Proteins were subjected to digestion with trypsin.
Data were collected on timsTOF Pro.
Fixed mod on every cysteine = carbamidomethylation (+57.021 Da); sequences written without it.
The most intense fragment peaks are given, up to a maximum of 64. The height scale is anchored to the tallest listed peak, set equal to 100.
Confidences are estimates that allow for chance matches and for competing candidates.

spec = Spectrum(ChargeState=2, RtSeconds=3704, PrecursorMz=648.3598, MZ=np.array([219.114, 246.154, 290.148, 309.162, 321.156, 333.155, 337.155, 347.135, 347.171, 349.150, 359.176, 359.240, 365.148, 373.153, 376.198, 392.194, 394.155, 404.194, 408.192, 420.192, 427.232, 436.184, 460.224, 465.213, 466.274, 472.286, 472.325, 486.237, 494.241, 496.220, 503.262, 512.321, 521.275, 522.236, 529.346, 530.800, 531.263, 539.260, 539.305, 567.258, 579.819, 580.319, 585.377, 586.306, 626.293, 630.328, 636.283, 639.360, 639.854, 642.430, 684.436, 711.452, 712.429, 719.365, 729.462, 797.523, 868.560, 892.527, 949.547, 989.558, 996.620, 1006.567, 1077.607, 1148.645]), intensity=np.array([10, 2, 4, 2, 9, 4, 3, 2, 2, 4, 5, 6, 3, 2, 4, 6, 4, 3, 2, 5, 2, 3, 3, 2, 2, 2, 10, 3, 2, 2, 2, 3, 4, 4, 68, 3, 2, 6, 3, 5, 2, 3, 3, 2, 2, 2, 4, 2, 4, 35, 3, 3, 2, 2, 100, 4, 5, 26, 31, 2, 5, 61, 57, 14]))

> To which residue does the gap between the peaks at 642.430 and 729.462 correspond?
With a residue mass of 87.032, serine (S) matches the gap of 87.032.

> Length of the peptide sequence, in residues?
It has 13 residues.

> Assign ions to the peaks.
mz,ion
246.15,y2 +AR
359.24,y3 +I
472.33,y4 +L
529.35,y5 +G
642.43,y6 +I
729.46,y7 +S
892.53,y8 +Y
949.55,y9 +G
1006.57,y10 +G
1077.61,y11 +A
539.31,y11²⁺
1148.65,y12 +A
219.11,b2 +FA
290.15,b3 +A
347.17,b4 +G
404.19,b5 +G
567.26,b6 +Y
512.32,y5-NH3
711.45,y7-H2O
712.43,y7-NH3
466.27,y9-H2O²⁺
636.28,b7-H2O
376.20,a5
539.26,a6
639.36,p-H2O²⁺
349.15,int(AGGY)
365.15,int(GGYS)

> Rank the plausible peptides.
  FAAGGYSIGLIAR	near certain, 99%
Probable second peptide in the scan: NAIQAVILVPTR [z=2] - b4 427.23, y4 472.29, y5 585.38, y7 797.52, y8 868.56, y9 996.62